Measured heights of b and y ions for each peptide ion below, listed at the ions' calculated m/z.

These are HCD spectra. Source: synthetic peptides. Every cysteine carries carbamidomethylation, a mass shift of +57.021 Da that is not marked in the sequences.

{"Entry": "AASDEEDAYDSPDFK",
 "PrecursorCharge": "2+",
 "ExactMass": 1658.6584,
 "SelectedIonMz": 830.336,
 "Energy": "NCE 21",
 "mass": [143.081, 147.113, 230.114, 294.181, 345.140, 474.183, 506.261, 593.293, 603.226, 658.270, 708.320, 718.253, 759.299, 789.290, 871.383, 942.420, 952.353, 1057.447, 1154.412, 1186.490, 1315.532, 1430.559, 1517.591],
 "ab": [35, 19, 25, 38, 28, 32, 100, 77, 33, 11, 90, 37, 41, 33, 87, 56, 21, 76, 25, 43, 21, 12, 21],
 "ion": ["b2", "y1", "b3", "y2", "b4", "b5", "y4", "y5", "b6", "y11++", "y6", "b7", "y13++", "b8", "y7", "y8", "b9", "y9", "b11", "y10", "y11", "y12", "y13"]}

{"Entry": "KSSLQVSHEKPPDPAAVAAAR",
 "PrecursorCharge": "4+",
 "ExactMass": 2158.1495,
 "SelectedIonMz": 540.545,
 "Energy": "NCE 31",
 "mass": [175.119, 216.134, 317.193, 363.716, 388.230, 434.238, 477.256, 478.584, 487.299, 498.759, 506.267, 510.935, 518.283, 534.614, 544.309, 558.336, 591.316, 629.373, 646.852, 648.681, 677.692, 715.381, 717.373, 726.426, 836.936],
 "ab": [15, 6, 15, 43, 68, 4, 5, 100, 42, 11, 4, 7, 29, 40, 5, 56, 10, 19, 10, 10, 40, 7, 34, 98, 16],
 "ion": ["y1", "b2", "y3", "y8++", "y4", "b8++", "y14+++", "b13+++", "y5", "b9++", "y15+++", "b14+++", "y11++", "b15+++", "b5", "y6", "b17+++", "y7", "y13++", "y19+++", "y20+++", "y14++", "b13++", "y8", "b16++"]}

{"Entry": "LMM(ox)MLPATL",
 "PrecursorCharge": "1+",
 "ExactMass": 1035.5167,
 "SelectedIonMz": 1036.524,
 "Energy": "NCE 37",
 "mass": [233.150, 245.132, 392.167, 401.239, 523.208],
 "ab": [20, 100, 35, 22, 21],
 "ion": ["y2", "b2", "b3", "y4", "b4"]}

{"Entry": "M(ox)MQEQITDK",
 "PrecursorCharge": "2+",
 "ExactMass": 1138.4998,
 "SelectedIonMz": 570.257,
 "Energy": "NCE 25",
 "mass": [147.113, 262.140, 279.083, 363.187, 407.142, 431.219, 476.271, 496.740, 536.184, 604.330, 664.243, 733.373, 777.327, 861.431, 878.375, 992.472, 993.402],
 "ab": [14, 29, 49, 67, 35, 8, 27, 4, 14, 28, 14, 72, 17, 100, 5, 19, 3],
 "ion": ["y1", "y2", "b2", "y3", "b3", "y7++", "y4", "y8++", "b4", "y5", "b5", "y6", "b6", "y7", "b7", "y8", "b8"]}

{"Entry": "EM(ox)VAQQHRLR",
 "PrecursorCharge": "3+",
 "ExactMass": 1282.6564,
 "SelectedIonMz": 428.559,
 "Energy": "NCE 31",
 "mass": [175.119, 277.085, 288.203, 291.185, 355.214, 419.244, 444.304, 454.762, 504.297, 577.814, 581.363, 709.422],
 "ab": [7, 4, 1, 4, 7, 22, 1, 85, 100, 2, 1, 1],
 "ion": ["y1", "b2", "y2", "y4++", "y5++", "y6++", "y3", "y7++", "y8++", "y9++", "y4", "y5"]}

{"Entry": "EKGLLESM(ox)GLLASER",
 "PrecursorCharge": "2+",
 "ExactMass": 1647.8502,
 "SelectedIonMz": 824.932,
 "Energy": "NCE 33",
 "mass": [175.119, 258.145, 304.162, 315.166, 391.194, 428.250, 462.231, 541.334, 575.315, 688.399, 745.420, 892.456, 979.488, 1108.530, 1221.614, 1391.720],
 "ab": [91, 82, 18, 100, 69, 50, 94, 33, 65, 21, 88, 30, 90, 86, 41, 24],
 "ion": ["y1", "b2", "y2", "b3", "y3", "b4", "y4", "b5", "y5", "y6", "y7", "y8", "y9", "y10", "y11", "y13"]}

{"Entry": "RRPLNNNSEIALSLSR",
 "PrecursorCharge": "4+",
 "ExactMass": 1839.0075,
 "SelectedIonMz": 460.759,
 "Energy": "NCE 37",
 "mass": [157.108, 175.119, 175.120, 251.149, 262.151, 289.163, 313.210, 318.174, 319.198, 375.235, 376.220, 433.241, 460.257, 462.267, 476.757, 541.279, 575.351, 597.821, 602.320, 633.339, 646.388, 751.432, 759.472, 1081.550],
 "ab": [1, 12, 12, 3, 7, 1, 1, 1, 2, 9, 6, 13, 6, 40, 14, 100, 23, 17, 1, 14, 17, 1, 2, 2],
 "ion": ["b2++", "y1", "b4+++", "b6+++", "y2", "b7+++", "b2", "b8+++", "b5++", "y3", "b6++", "b7++", "b12+++", "y4", "b8++", "b9++", "y5", "b10++", "y11++", "b11++", "y6", "b6", "y7", "b9"]}

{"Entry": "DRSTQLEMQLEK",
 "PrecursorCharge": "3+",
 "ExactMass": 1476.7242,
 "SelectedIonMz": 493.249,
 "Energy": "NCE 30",
 "mass": [147.113, 272.135, 276.155, 294.640, 389.239, 460.215, 517.298, 560.289, 588.274, 648.339, 701.358, 777.381, 830.400, 890.465],
 "ab": [37, 5, 14, 9, 23, 29, 15, 12, 100, 70, 33, 55, 15, 26],
 "ion": ["y1", "b2", "y2", "b5++", "y3", "b4", "y4", "y9++", "b5", "y5", "b6", "y6", "b7", "y7"]}

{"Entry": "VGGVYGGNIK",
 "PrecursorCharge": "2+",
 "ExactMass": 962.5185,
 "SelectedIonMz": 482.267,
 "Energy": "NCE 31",
 "mass": [147.113, 157.097, 214.119, 313.187, 488.283, 651.346, 807.436, 864.457],
 "ab": [37, 37, 40, 15, 42, 100, 31, 86],
 "ion": ["y1", "b2", "b3", "b4", "y5", "y6", "y8", "y9"]}

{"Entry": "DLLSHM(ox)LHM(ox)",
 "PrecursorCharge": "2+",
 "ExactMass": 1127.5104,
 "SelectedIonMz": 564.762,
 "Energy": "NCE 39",
 "mass": [166.053, 229.118, 303.112, 342.202, 350.649, 394.165, 416.196, 450.707, 563.232, 566.293, 700.291, 713.329, 787.323, 826.413],
 "ab": [66, 100, 40, 9, 8, 16, 15, 13, 11, 8, 10, 10, 18, 10],
 "ion": ["y1", "b2", "y2", "b3", "y5++", "y6++", "y3", "y7++", "y4", "b5", "y5", "b6", "y6", "b7"]}